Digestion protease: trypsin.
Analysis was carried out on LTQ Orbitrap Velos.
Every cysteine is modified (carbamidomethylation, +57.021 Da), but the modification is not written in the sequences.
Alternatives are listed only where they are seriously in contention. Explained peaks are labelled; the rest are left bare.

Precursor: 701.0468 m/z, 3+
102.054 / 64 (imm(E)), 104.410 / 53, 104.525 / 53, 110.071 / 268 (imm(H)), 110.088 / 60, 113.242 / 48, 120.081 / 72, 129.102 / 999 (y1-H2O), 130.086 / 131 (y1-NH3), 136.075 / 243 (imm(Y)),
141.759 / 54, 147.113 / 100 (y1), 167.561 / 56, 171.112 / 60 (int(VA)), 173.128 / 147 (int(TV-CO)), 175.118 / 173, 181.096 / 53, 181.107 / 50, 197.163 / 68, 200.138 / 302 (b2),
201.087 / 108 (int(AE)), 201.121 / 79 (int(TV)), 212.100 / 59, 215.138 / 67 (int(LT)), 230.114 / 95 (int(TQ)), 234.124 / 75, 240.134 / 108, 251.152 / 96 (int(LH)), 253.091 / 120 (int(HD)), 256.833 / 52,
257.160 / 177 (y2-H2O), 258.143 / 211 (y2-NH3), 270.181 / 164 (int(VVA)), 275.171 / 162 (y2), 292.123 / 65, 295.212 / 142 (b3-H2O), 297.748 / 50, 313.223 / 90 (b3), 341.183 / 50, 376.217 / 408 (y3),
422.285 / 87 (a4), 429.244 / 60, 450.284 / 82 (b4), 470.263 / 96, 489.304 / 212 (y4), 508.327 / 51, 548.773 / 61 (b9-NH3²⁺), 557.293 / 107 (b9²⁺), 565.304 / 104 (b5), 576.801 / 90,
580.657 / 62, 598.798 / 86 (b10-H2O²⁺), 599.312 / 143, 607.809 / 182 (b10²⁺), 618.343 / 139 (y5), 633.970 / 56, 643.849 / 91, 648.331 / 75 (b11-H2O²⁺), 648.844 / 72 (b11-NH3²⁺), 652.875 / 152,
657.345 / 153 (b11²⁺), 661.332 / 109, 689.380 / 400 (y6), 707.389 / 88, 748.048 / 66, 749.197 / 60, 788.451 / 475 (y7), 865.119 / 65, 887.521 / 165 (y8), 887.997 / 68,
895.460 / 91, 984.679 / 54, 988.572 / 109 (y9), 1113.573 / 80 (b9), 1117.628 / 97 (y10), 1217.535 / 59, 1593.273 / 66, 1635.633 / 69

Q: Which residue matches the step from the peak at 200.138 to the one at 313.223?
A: The gap is 113.085, which matches leucine or isoleucine (L/I), residue mass 113.084.

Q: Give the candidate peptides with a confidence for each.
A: AKLHDKYQETVVAELTQK
Estimated probability: 99%

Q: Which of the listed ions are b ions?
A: b2, b3, b4, b5, b9, b10 and b11.

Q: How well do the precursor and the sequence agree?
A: m/z calculated: 701.0478. Resulting error: -1.4 ppm.